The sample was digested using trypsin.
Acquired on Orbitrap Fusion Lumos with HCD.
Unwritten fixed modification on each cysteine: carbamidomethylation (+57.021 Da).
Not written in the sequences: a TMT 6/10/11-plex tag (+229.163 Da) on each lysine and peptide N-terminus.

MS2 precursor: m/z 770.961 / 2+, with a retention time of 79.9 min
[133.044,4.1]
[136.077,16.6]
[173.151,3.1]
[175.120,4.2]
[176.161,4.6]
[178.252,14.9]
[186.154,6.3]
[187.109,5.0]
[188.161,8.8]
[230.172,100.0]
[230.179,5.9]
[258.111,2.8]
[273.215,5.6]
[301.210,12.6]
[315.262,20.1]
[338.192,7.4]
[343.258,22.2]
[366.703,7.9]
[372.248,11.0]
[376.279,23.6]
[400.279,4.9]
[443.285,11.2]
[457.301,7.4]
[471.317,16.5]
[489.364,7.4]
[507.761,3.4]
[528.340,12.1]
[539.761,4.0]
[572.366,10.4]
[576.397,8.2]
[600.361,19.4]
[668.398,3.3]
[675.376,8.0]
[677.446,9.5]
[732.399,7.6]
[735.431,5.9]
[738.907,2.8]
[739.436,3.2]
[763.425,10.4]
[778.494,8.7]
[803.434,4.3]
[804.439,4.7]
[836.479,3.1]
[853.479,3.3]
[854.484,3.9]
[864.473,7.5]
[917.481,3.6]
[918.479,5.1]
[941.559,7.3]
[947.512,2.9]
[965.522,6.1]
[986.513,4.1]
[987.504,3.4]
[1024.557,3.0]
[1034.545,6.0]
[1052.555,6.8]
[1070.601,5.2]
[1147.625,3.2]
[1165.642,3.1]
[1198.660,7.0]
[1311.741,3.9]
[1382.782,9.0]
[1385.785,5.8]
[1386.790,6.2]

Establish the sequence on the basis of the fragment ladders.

Precursor neutral mass is 1539.907 Da (m/z 770.961, charge state 2+).

y fragments, read from the C-terminus, starting with one water and one proton (19.018):
y1 376.279: +357.261 = K(+229.16)
y2 489.364: +113.085 = L/I
y3 576.397: +87.033 = S
y4 677.446: +101.049 = T
y5 778.494: +101.048 = T
y6 941.559: +163.065 = Y
y7 1070.601: +129.042 = E
y8 1198.660: +128.059 = Q
Whole peptide (MH+) minus the last y ion: 342.25 = L/I with the terminal +229.16

Starting from a proton (1.007), the b series reads from the N-terminus:
b1 343.258: +342.251 = L/I with the terminal +229.16
b2 471.317: +128.059 = Q
b3 600.361: +129.044 = E
b4 763.425: +163.064 = Y
b5 864.473: +101.048 = T
b6 965.522: +101.049 = T
b7 1052.555: +87.033 = S
b8 1165.642: +113.087 = L/I
Delta mass, final b ion to full peptide (MH+ minus water): 357.26 = K(+229.16)

So the match is IQEYTTSIK, and its mass works out to 1539.891 Da. Caveat: nothing in these steps tells L from I.

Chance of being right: 0.99
Ion assignments: 136.077 = immonium Y; 230.172 = intact tag; 258.111 = internal-QE; 315.262 = a1; 343.258 = b1; 376.279 = y1; 471.317 = b2; 489.364 = y2; 572.366 = a3; 576.397 = y3; 600.361 = b3; 677.446 = y4; 735.431 = a4; 763.425 = b4; 778.494 = y5; 836.479 = a5; 864.473 = b5; 941.559 = y6; 947.512 = b6-H2O; 965.522 = b6; 1024.557 = a7; 1034.545 = b7-H2O; 1052.555 = b7; 1070.601 = y7; 1147.625 = b8-H2O; 1165.642 = b8; 1198.660 = y8